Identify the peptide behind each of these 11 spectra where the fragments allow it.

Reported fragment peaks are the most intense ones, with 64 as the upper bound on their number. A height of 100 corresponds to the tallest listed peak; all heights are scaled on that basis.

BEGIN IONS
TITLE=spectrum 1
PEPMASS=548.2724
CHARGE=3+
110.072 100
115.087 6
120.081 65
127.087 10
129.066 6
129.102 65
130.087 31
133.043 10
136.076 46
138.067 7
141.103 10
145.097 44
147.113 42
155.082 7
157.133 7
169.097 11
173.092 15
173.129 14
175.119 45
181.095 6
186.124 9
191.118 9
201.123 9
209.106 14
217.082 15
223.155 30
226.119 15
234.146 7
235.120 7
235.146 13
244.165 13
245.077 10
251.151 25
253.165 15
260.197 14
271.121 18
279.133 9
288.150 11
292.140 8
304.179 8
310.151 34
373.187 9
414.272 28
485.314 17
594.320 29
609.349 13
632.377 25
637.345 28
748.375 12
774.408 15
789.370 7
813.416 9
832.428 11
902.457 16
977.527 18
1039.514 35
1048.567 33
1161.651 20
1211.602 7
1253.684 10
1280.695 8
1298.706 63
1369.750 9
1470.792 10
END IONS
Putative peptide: EPNKNESQDNNIIK (prob. 0.90)
Theoretical neutral mass: 1641.7958 Da | Backbone bonds with an ion: 3 of 13 | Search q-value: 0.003
Marked peaks:
129.102: y(1)-H2O
130.087: y(1)-NH3
147.113: y(1)
226.119: b(4)-H2O(2+)
244.165: y(4)(2+)
260.197: y(2)
748.375: y(13)-H2O(2+)

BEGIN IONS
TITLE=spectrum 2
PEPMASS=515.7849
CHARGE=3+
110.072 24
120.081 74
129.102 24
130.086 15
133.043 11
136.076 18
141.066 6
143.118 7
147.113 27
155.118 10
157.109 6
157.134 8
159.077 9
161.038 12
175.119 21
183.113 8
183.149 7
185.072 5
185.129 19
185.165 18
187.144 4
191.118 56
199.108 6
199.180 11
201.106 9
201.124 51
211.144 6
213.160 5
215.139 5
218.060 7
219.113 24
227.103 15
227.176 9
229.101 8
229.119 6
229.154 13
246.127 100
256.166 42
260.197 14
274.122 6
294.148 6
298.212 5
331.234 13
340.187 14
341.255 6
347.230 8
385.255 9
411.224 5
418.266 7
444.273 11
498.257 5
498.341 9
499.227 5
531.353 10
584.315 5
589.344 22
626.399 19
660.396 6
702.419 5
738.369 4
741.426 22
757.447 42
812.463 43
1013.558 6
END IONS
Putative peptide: no confident match

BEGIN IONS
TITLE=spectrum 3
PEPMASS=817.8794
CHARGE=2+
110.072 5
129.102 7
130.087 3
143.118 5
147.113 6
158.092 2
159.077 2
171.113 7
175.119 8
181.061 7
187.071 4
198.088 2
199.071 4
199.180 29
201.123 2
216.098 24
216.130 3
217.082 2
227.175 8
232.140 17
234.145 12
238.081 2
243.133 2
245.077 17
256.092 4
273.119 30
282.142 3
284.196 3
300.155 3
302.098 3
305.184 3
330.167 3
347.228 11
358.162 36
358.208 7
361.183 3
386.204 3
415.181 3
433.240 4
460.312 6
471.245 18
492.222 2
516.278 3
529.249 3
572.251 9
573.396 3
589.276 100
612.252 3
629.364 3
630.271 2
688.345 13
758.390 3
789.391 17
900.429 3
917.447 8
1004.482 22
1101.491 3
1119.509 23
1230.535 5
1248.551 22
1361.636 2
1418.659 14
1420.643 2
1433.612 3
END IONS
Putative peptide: SQGLEDSQTVPMEGR with an M+1 precursor (prob. 0.90)
Theoretical neutral mass: 1632.7413 Da | Backbone bonds with an ion: 13 of 14
Marked peaks:
143.118: int(GL-CO)
158.092: y(1)-NH3
159.077: int(EG-CO)
171.113: int(GL)
175.119: y(1)
187.071: int(EG)
198.088: b(2)-H2O
199.071: b(2)-NH3
201.123: int(TV)
216.098: b(2)
217.082: int(ED-CO)
232.140: y(2)
243.133: int(LE)
245.077: int(ED)
256.092: b(3)-NH3
273.119: b(3)
300.155: int(GLE)
358.162: int(LED)
358.208: a(4)
361.183: y(3)
386.204: b(4)
415.181: int(GLED)
492.222: y(4)
572.251: y(5)-NH3
589.276: y(5)
630.271: b(6)
688.345: y(6)
789.391: y(7)
900.429: y(8)-NH3
917.447: y(8)
1004.482: y(9)
1101.491: y(10)-H2O
1119.509: y(10)
1230.535: y(11)-H2O
1248.551: y(11)
1361.636: y(12)
1418.659: y(13)

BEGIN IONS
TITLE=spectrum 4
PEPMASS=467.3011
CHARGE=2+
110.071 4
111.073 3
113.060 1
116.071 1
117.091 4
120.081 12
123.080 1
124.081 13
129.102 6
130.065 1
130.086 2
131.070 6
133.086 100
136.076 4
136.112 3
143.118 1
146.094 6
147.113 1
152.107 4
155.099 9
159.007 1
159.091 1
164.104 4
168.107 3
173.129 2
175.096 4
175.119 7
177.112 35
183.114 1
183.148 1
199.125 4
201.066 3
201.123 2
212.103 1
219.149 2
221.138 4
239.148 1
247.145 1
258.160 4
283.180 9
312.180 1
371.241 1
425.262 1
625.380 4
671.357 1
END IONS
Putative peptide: no reliable match

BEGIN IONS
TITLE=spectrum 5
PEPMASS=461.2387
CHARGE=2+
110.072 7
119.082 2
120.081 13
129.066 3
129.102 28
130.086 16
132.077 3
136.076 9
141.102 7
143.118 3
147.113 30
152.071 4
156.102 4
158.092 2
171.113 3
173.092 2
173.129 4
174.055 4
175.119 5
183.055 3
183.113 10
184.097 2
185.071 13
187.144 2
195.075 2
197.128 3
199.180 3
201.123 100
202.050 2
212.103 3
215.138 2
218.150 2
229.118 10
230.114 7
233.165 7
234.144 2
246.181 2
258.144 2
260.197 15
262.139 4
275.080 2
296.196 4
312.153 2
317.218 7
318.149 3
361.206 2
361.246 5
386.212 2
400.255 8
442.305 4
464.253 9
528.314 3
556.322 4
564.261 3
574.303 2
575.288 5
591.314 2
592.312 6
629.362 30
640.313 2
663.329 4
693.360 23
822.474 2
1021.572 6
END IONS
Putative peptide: DLTQM(+15.99)GIK (prob. 0.98)
Theoretical neutral mass: 920.4637 Da | Backbone bonds with an ion: 6 of 7 | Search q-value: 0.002
Marked peaks:
129.102: y(1)-H2O
130.086: y(1)-NH3
143.118: int(GI-CO)
147.113: y(1)
171.113: int(GI)
187.144: int(LT-CO)
197.128: int(LT-H2O)
201.123: a(2)
212.103: int(TQ-H2O)
215.138: int(LT)
229.118: b(2)
230.114: int(TQ)
260.197: y(2)
312.153: b(3)-H2O
317.218: y(3)
318.149: int(M(+15.99)GI)
400.255: y(4)-CH4SO
464.253: y(4)
528.314: y(5)-CH4SO
575.288: y(5)-NH3
592.312: y(5)
629.362: y(6)-CH4SO
693.360: y(6)

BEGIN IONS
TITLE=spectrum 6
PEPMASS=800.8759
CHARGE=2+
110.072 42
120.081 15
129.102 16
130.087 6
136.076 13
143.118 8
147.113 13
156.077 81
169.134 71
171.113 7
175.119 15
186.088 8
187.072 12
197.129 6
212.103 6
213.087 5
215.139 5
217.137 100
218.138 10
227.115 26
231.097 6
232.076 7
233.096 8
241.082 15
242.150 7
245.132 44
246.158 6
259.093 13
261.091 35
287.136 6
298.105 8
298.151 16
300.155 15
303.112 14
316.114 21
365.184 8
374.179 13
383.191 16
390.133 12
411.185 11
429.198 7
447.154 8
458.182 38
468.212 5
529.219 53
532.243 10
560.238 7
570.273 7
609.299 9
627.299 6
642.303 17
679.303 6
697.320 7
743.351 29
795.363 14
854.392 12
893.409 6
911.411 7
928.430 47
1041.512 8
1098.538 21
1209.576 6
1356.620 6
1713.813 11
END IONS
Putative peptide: no reliable match

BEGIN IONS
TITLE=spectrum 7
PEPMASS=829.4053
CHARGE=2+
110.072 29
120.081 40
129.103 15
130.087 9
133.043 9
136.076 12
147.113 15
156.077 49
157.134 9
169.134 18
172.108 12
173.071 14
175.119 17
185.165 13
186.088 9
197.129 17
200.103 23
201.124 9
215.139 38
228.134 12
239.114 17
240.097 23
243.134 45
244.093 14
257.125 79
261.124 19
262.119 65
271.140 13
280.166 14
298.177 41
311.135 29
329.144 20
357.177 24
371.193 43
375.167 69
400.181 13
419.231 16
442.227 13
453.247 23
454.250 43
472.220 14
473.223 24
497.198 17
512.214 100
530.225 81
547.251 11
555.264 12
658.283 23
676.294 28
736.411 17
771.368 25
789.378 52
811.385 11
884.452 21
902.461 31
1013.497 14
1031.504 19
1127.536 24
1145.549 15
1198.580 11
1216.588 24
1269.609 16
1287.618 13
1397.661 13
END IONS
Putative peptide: unknown

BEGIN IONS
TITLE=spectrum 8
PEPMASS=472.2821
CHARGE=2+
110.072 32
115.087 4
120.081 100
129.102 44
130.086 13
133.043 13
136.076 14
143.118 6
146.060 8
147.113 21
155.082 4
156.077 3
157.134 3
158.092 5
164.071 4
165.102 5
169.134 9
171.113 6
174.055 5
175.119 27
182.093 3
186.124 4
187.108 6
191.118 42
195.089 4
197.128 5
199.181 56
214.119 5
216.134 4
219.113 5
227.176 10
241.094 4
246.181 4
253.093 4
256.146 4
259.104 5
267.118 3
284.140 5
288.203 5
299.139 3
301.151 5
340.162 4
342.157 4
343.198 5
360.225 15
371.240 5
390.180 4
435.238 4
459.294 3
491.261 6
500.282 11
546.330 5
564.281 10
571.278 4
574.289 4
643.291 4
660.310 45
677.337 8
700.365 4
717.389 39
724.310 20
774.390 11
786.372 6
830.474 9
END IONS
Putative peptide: LLGNSVNVK (prob. 0.99)
Theoretical neutral mass: 942.5498 Da | Backbone bonds with an ion: 7 of 8 | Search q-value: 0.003
Marked peaks:
129.102: y(1)-H2O
130.086: y(1)-NH3
147.113: y(1)
199.181: a(2)
227.176: b(2)
241.094: int(GNS-H2O)
246.181: y(2)
259.104: int(GNS)
301.151: int(NSV)
343.198: y(3)-NH3
360.225: y(3)
459.294: y(4)
546.330: y(5)
700.365: y(7)-NH3
717.389: y(7)
830.474: y(8)

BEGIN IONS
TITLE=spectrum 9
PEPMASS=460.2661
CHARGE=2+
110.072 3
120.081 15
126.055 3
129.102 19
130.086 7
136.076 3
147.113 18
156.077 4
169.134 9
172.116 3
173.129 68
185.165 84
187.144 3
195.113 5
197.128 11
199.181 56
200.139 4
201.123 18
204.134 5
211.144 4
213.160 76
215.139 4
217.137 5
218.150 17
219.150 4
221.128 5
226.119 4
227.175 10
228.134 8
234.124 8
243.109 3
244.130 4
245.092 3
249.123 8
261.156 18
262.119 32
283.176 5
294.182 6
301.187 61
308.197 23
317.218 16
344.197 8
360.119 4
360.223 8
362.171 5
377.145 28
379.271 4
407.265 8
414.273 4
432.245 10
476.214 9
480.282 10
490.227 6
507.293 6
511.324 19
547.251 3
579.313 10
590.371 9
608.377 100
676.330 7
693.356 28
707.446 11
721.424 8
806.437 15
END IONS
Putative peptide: ILNFDVAK (prob. 0.99)
Theoretical neutral mass: 918.5175 Da | Backbone bonds with an ion: 7 of 7 | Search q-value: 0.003
Marked peaks:
120.081: imm(F)
129.102: y(1)-H2O
130.086: y(1)-NH3
147.113: y(1)
199.181: a(2)
200.139: y(2)-H2O
201.123: y(2)-NH3
218.150: y(2)
227.175: b(2)
317.218: y(3)
362.171: int(FDV)
377.145: int(NFD)
432.245: y(4)
476.214: int(NFDV)
490.227: int(LNFD)
579.313: y(5)
676.330: y(6)-NH3
693.356: y(6)
806.437: y(7)

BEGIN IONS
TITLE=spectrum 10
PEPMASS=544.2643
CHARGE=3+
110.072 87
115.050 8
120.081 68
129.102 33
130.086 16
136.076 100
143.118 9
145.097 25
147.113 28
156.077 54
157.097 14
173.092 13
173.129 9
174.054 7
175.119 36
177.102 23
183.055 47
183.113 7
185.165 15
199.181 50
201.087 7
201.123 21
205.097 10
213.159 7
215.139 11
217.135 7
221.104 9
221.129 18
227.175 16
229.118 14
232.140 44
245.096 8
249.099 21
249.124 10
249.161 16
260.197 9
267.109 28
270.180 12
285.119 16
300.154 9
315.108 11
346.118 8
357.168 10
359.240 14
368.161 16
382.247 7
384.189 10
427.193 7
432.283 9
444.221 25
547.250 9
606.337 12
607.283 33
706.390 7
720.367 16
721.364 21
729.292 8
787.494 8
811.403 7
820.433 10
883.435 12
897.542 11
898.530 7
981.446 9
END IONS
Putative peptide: no reliable match

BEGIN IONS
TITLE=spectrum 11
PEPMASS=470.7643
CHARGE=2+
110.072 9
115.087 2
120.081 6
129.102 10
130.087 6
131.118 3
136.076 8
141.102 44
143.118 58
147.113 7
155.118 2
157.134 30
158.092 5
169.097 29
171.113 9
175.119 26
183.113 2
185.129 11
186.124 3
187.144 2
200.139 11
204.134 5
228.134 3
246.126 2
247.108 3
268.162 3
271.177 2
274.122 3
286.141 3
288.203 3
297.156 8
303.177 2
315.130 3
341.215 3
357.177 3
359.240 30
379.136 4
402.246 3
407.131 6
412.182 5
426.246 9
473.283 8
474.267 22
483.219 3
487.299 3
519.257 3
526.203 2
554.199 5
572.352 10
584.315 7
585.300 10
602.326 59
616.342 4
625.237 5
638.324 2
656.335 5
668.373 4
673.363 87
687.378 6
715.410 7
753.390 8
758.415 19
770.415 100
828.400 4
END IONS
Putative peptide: GLPAQDALR (prob. 0.99)
Theoretical neutral mass: 939.5138 Da | Backbone bonds with an ion: 7 of 8 | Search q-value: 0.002
Marked peaks:
141.102: int(PA-CO)
143.118: a(2)
157.134: int(AL-CO)
158.092: y(1)-NH3
169.097: int(PA)
171.113: b(2)
175.119: y(1)
185.129: int(AL)
268.162: b(3)
271.177: y(2)-NH3
288.203: y(2)
297.156: int(PAQ)
315.130: int(AQD)
359.240: y(3)
412.182: int(PAQD)
474.267: y(4)
483.219: int(PAQDA)
584.315: y(5)-H2O
585.300: y(5)-NH3
602.326: y(5)
656.335: y(6)-NH3
673.363: y(6)
753.390: y(7)-NH3
770.415: y(7)

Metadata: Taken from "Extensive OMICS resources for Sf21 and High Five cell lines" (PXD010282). Species listed for the study: Spodoptera frugiperda and Trichoplusia ni. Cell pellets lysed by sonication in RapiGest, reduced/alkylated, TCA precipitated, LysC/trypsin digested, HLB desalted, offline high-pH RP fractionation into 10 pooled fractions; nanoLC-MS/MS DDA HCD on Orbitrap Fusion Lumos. For digestion, trypsin was used. Charge deconvolution was applied to those fragments whose charge was readable.